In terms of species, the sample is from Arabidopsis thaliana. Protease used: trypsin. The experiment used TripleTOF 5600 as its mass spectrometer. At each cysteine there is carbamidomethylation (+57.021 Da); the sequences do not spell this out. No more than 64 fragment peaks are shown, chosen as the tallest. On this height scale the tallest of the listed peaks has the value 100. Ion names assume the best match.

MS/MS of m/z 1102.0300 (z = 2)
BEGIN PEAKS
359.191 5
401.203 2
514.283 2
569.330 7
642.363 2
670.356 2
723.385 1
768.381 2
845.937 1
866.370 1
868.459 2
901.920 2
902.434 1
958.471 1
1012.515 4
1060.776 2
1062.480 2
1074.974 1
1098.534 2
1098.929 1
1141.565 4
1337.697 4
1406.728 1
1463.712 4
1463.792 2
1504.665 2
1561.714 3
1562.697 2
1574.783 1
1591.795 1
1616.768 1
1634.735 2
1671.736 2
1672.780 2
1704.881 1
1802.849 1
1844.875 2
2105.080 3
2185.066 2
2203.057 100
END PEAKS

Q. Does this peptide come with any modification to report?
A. Yes, specifically phosphorylation on S8.

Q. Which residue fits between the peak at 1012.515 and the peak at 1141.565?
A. Taking the difference yields 129.050, in agreement with glutamate (E), residue mass 129.043.

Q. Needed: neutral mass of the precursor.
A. 2202.045 Da = 2 × (m/z − 1.00728).

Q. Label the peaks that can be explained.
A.
m/z 359.191: y3 +PDK
m/z 569.330: y5 +PL
m/z 1012.515: y10
m/z 1141.565: y11 +E
m/z 1337.697: y13 +PV
m/z 1504.665: y14 +S(+79.97)
m/z 1561.714: y15 +G
m/z 1802.849: y17 +LQ
m/z 901.920: y17(2+)
m/z 958.471: y18(2+) +I
m/z 401.203: b4
m/z 514.283: b5 +L
m/z 866.370: b8 +QGS(+79.97)
m/z 1062.480: b10 +PV
m/z 1634.735: b16
m/z 1844.875: b18 +PL
m/z 1406.728: y14-98
m/z 1463.712: y15-98
m/z 1591.795: y16-98
m/z 1671.736: y16-18
m/z 1704.881: y17-98
m/z 768.381: b8-98
m/z 2203.057: prec

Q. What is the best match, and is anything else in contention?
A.
1) ATDILQGS(+79.97)PVESGPTTPLPDK, high, 99%

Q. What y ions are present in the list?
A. y3, y5, y10, y11, y13, y14, y15, y17 and y18.

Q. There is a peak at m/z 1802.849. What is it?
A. m/z: 1802.849 | Ion: y17 | Description: the last 17 residues (LQGSPVESGPTTPLPDK), charge 1+